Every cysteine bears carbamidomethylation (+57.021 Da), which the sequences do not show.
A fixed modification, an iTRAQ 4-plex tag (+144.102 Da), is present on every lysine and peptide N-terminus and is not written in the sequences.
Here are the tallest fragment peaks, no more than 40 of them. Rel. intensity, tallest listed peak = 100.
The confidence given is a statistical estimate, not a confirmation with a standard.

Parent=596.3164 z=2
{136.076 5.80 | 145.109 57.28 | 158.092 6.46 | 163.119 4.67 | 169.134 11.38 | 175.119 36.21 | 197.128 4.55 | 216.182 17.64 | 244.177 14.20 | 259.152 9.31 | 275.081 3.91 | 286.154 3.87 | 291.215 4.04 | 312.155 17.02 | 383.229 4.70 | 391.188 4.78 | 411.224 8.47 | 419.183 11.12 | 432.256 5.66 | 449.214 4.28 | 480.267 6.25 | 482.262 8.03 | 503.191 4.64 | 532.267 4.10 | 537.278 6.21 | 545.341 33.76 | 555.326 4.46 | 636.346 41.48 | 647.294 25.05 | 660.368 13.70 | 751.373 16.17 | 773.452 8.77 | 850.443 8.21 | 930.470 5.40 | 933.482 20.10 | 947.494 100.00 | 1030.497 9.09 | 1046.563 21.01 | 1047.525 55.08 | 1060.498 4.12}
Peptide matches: {"NCIDITGVR": 0.99}
Elemental formula: C46[13C]3H86N15[15N]O16S; Calculated monoisotopic mass: 1190.6199 Da; Bonds covered: 6 of 8; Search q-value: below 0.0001; Protein match: Vesicular integral-membrane protein VIP36 (Lman2, Q9DBH5); Protein's organism: Mus musculus; Observed mass: 1190.618 Da
Ion assignments: intact tag 145.109, y1 175.119, y5 545.341, b4 647.294, y8 933.482, y6 660.368, b2 419.183, b1 259.152, y7 773.452, y1-NH3 158.092, y4 432.256, a2 391.188, b3 532.267

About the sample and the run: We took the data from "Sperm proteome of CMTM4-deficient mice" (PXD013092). Sampled organism(s): Mus musculus. Experimental condition: material: sperm; itraq mix: Cmtm4 knockout and wild type. Proteolysis was carried out with trypsin. The data come from Q Exactive.